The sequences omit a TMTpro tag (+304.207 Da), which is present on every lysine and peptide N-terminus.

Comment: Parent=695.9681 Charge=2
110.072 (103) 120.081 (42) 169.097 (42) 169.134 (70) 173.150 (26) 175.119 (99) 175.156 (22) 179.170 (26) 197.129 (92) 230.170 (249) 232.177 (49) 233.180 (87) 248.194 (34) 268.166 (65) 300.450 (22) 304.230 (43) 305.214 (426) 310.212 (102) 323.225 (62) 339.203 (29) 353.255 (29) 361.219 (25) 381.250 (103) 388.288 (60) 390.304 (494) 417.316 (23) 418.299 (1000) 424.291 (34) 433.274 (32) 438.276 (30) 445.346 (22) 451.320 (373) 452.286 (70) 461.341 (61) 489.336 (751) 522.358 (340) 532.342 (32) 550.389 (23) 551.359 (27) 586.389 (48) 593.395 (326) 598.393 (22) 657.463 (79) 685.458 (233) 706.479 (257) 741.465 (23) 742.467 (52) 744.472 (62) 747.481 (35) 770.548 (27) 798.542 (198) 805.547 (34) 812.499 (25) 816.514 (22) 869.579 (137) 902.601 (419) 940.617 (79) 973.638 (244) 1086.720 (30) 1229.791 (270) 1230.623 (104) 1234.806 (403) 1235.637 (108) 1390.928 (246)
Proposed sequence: IAPVLAAK - almost certain
Chemical formula: C53[13C]14H117N11[15N]4O15 | Calculated monoisotopic mass: 1389.9205 Da | Explained intensity: 73% | Species: Homo sapiens
Annotated peaks: {"y1": 451.320, "y2": 522.358, "y3": 593.395, "y4": 706.479, "y5": 805.547, "y6": 902.601, "y7": 973.638, "b1": 418.299, "b2": 489.336, "b3": 586.389, "b4": 685.458, "b5": 798.542, "b6": 869.579, "b7": 940.617, "a1": 390.304, "a2": 461.341, "a4": 657.463, "a5": 770.548, "precursor": 1390.928, "AP internal": 169.097, "PV-CO internal": 169.134, "PV internal": 197.129, "APV internal": 268.166, "PVL internal": 310.212, "APVL internal": 381.250, "PVLAA internal": 452.286, "intact tag": 305.214}

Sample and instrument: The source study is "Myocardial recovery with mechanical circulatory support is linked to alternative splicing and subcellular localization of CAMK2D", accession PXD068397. Sample organism: Homo sapiens. Proteolytic enzyme: trypsin. Source instrument: Q Exactive HF-X. Peaks come from MaxQuant's processed lists, in which most multiply charged fragments are given as 1+.